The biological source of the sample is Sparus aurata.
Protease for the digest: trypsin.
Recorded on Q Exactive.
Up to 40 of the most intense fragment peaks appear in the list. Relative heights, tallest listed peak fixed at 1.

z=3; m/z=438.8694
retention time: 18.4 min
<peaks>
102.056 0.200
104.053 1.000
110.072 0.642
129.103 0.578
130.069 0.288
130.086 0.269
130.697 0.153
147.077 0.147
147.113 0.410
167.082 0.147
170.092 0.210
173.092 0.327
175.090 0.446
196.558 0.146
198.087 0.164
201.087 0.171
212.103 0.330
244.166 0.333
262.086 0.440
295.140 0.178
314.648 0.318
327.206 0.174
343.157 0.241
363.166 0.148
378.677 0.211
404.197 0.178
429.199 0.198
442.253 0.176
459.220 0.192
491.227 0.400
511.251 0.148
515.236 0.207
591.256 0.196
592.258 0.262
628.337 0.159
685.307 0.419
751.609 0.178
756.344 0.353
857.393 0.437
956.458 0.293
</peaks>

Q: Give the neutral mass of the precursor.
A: Computed: 1313.586 Da. Method: (m/z − 1.00728) × 3.

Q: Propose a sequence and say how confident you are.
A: PNM(ox)VTAGHSC(cam)PK
How sure: near certain, 98%

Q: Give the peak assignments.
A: 147.11 y1 | 244.17 y2 | 404.20 y3 | 491.23 y4 | 314.65 y5^2+ | 685.31 y6 | 343.16 y6^2+ | 756.34 y7 | 378.68 y7^2+ | 857.39 y8 | 429.20 y8^2+ | 956.46 y9 | 212.10 b2 | 129.10 y1-H2O | 130.09 y1-NH3 | 295.14 b3-CH4SO | 173.09 internal TA | 262.09 internal NM(ox) | 104.05 Imm-M | 110.07 Imm-H

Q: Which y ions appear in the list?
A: y1, y2, y3, y4, y5, y6, y7, y8 and y9.

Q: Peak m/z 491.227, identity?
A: m/z 491.227 is y4: the last 4 residues (SCPK), charge 1+.

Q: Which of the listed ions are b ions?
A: b2.

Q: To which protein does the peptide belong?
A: Fructose-bisphosphate aldolase (ALDOA, A0A671VEZ0), residues 231 to 242.